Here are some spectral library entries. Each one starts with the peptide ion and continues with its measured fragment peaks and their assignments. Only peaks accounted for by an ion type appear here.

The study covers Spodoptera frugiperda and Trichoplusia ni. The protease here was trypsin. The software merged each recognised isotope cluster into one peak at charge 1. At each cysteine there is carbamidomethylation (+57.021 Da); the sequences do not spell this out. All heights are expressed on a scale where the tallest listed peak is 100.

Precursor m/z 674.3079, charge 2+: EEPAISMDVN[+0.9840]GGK
129.1022	3 y(1)-H2O+
130.0860	2 y(1)-NH3+
141.1026	15 internal PA-CO
147.1126	3 y(1)+
169.0975	49 internal PA
231.0977	23 a(2)+
241.0819	7 b(2)-H2O+
259.0923	14 b(2)+
261.1562	21 y(3)+
282.1818	11 internal PAI
338.1354	16 b(3)-H2O+
358.1721	3 y(4)-H2O+
369.2144	3 internal PAIS
376.1834	42 y(4)+
409.1737	14 b(4)-H2O+
427.1843	2 b(4)+
475.2528	22 y(5)+
590.2811	14 y(6)+
615.2849	8 internal PAISMD
721.3212	17 y(7)+
790.3400	7 y(8)-H2O+
808.3515	100 y(8)+
921.4380	56 y(9)+
992.4765	33 y(10)+
1071.5056	4 y(11)-H2O+
1089.5233	82 y(11)+
Reliability: 99%

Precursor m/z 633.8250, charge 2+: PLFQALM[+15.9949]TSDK
120.0809	43 imm(F)
129.1018	10 y(1)-H2O+
147.1128	27 y(1)+
183.1495	100 a(2)+
211.1447	64 b(2)+
358.2132	10 b(3)+
450.2169	12 y(4)+
486.2657	12 b(4)+
710.3340	10 y(6)+
781.3765	45 y(7)+
892.4084	15 y(8)-NH3+
909.4337	39 y(8)+
992.5108	57 y(9)-CH4SO+
1056.5042	67 y(9)+
1105.5944	10 y(10)-CH4SO+
1169.5906	13 y(10)+
Reliability: 99%

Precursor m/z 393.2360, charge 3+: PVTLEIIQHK
129.1020	37 y(1)-H2O+
130.0863	32 y(1)-NH3+
147.1133	52 y(1)+
169.1337	83 a(2)+
173.1283	8 internal VT-CO
183.1131	6 internal VT-H2O
187.1442	81 internal TL-CO
197.1294	59 b(2)+
201.1233	11 internal VT
215.1391	45 internal TL
243.1333	9 internal LE
266.1263	8 internal QH
266.1620	37 y(2)-H2O+
280.1646	47 b(3)-H2O+
284.1718	94 y(2)+
298.1759	100 b(3)+
344.1830	31 internal TLE
379.2104	24 internal IQH
383.2648	25 a(4)+
395.2039	61 y(3)-NH3+
411.2624	34 b(4)+
412.2300	20 y(3)+
512.3069	11 a(5)+
522.2908	20 b(5)-H2O+
525.3162	84 y(4)+
540.3030	51 b(5)+
638.3996	34 y(5)+
767.4417	37 y(6)+
880.5257	9 y(7)+
Reliability: 99%

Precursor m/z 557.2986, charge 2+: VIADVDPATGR
157.1340	1 internal IA-CO
175.1192	1 y(1)+
185.1279	1 internal IA
185.1651	48 a(2)+
187.0714	1 internal AD
213.1600	22 b(2)+
215.1030	1 internal DV
251.1431	1 y(5)++
284.1972	3 b(3)+
286.1400	2 internal ADV
300.1557	3 internal IAD
371.2298	1 a(4)+
399.2236	6 b(4)+
401.1668	3 internal ADVD
484.2530	2 y(5)-NH3+
501.2786	77 y(5)+
616.3060	15 y(6)+
715.3743	15 y(7)+
830.4016	23 y(8)+
883.4315	1 y(9)-H2O+
901.4385	100 y(9)+
1014.5237	5 y(10)+
Reliability: 99%